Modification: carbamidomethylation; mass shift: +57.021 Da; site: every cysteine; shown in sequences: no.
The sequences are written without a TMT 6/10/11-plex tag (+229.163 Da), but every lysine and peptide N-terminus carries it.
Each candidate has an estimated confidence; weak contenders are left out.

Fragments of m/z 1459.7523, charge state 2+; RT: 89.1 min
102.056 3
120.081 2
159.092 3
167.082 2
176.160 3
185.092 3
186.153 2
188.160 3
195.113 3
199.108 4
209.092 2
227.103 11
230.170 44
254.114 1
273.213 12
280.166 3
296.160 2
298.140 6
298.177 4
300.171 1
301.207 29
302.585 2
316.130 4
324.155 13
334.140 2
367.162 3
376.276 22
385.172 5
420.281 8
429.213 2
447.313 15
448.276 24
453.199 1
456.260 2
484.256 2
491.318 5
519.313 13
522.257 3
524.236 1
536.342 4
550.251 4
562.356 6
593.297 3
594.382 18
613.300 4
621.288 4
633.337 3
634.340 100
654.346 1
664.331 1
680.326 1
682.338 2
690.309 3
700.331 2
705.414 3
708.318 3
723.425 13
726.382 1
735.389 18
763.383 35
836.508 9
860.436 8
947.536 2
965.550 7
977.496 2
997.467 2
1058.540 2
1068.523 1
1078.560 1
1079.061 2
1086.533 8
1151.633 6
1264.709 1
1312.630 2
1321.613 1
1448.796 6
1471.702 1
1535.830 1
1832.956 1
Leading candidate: AFADEPPEPEASPSLWEIEFAK
ID confidence: confident
Modifications: only the fixed ones
Chemical formula: C130[13C]8H202N26[15N]2O41
Calculated monoisotopic mass: 2917.4791 Da
Residues whose order the peaks leave open: P7-E8, P9-E10, P13-S14
Peak annotations:
102.056 immonium E
120.081 immonium F
159.092 immonium W
167.082 internal-SP-18
185.092 internal-SP
195.113 internal-PP
199.108 internal-EP-28
209.092 internal-EP-18
227.103 internal-EP
230.170 tag ion
273.213 a1
280.166 internal-PSL-18
298.140 internal-PEA
298.177 internal-PSL
300.171 internal-LW
301.207 b1
316.130 internal-WE
324.155 internal-EPP
334.140 internal-FAD
376.276 y1
385.172 internal-PEAS
420.281 a2
429.213 internal-LWE
447.313 y2
448.276 b2
453.199 internal-EPPE
484.256 internal-PSLW
491.318 a3
519.313 b3
524.236 internal-PEPEA
550.251 internal-PPEPE
594.382 y3
613.300 internal-PSLWE
621.288 internal-PPEPEA
634.340 b4
705.414 y4-18
723.425 y4
726.382 internal-PSLWEI
735.389 a5
763.383 b5
836.508 y5
860.436 b6
947.536 y6-18
965.550 y6
1058.540 a8
1068.523 b8-18
1078.560 y17^2
1079.061 y17^2 iso1
1086.533 b8
1151.633 y7
1264.709 y8
1312.630 b10
1448.796 y10
1535.830 y11
1832.956 y14

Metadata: This sample is of Mus musculus origin. Proteomics of mouse muscle with chronic mTORC1 stimulation through muscle-specific Tsc1 deletion, with or without PKB/Akt stimulation, compared with controls. The study tests how mTORC1 drives ubiquitin-proteasome system stimulation and muscle atrophy. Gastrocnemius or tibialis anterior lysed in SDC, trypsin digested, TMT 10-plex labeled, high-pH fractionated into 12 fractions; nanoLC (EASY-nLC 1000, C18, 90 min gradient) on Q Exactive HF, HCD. Proteolysis was carried out with trypsin. The measurements were made on Q Exactive HF.